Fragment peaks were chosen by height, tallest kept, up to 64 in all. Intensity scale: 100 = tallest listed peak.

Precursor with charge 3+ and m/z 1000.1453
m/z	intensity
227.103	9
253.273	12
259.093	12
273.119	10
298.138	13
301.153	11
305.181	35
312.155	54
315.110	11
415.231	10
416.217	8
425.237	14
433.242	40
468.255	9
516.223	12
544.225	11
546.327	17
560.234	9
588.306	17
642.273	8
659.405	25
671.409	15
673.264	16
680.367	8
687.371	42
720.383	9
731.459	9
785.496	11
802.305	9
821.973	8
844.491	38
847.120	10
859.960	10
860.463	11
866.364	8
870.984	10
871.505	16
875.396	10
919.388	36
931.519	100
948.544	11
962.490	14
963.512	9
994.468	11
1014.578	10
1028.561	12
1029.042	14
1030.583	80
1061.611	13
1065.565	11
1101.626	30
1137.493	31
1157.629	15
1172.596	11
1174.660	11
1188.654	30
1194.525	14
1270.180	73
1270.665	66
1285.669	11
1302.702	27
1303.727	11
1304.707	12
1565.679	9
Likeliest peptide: EMGPFEEVFAGLEEMNSAVSNALIQSAK, firm
Modified residues: none
Elemental formula: C130H204N32O45S2
Precursor mass error: +1.4 ppm
Share of listed intensity explained: 49%
Cleavages seen: 14 of 27
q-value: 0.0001
Source protein: Uncharacterized protein (NEMVEDRAFT_v1g248025, A7SXZ3)
Residues: 71-98
Organism: Nematostella vectensis
Order not shown by the fragments: E1-V8, F9-A10, L12-E14, N21-A22, S26-K28
Assigned peaks:
int EE 259.093
int NSA 273.119
int VSN 301.153
y3 305.181
y4-H2O 415.231
y4-NH3 416.217
y4 433.242
b5-H2O 544.225
y5 546.327
y6 659.405
b6-H2O 673.264
b7-H2O 802.305
y8 844.491
b8 919.388
y9 931.519
precursor-NH3 3+ 994.468
y10 1030.583
y11 1101.626
b10 1137.493
y12 1188.654
b11 1194.525
y13-NH3 1285.669
y13 1302.702
b14 1565.679

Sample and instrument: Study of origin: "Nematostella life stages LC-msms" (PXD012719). Organism: Nematostella vectensis. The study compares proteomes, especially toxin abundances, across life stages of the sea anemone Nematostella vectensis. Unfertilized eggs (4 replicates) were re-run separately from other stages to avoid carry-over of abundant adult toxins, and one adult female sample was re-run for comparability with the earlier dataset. Digestion was done with trypsin. Mass spectrometer: Q Exactive. Fragmentation method: HCD.